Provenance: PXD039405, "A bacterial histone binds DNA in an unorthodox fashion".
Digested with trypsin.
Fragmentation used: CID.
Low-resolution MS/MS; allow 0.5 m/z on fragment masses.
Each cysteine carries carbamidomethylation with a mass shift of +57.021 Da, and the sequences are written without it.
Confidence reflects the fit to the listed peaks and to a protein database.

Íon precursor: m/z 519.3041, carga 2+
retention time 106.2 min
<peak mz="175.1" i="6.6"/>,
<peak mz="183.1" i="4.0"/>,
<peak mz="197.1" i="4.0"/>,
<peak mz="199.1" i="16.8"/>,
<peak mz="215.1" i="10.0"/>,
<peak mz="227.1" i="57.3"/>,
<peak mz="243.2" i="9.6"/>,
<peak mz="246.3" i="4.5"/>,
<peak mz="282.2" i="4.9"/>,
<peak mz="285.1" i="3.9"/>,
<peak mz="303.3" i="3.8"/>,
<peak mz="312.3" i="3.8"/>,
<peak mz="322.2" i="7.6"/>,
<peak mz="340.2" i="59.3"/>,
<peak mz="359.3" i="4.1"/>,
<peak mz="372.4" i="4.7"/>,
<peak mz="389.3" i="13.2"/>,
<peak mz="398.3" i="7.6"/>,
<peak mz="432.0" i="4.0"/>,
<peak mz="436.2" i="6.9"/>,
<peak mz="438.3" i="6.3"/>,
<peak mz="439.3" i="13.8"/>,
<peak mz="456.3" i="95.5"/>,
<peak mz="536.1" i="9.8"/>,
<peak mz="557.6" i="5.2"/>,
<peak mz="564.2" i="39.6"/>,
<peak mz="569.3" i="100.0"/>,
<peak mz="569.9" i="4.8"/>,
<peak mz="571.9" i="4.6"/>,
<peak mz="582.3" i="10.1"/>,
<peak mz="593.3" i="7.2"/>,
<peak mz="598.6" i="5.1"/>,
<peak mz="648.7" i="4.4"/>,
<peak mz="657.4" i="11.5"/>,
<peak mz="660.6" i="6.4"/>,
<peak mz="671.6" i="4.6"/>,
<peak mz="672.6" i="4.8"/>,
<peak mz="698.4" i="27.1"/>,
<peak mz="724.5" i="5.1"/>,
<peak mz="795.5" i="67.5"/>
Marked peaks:
  175.1 y1 +R
  246.3 y2 +A
  359.3 y3 +I
  456.3 y4 +P
  569.3 y5 +L
  698.4 y6 +E
  795.5 y7 +P
  398.3 y7^2
  243.2 b2 +EL
  340.2 b3 +P
  582.3 b5 +EL
  438.3 y4-H2O
  439.3 y4-NH3
  389.3 y7-H2O^2
  322.2 b3-H2O
  215.1 a2
  312.3 a3
Sequences that fit:
* ELPELPIAR	secure
Modifications: none
Error: +1.9 ppm
Matched intensity: 67%
Cleavages seen: 7 of 8
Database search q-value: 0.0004
Source protein: Aspartyl/glutamyl-tRNA(Asn/Gln) amidotransferase subunit B (gatB, P61341)
Residues: 294-302
Taxon: Bdellovibrio bacteriovorus
Order not fixed by the main ion series: E1-L2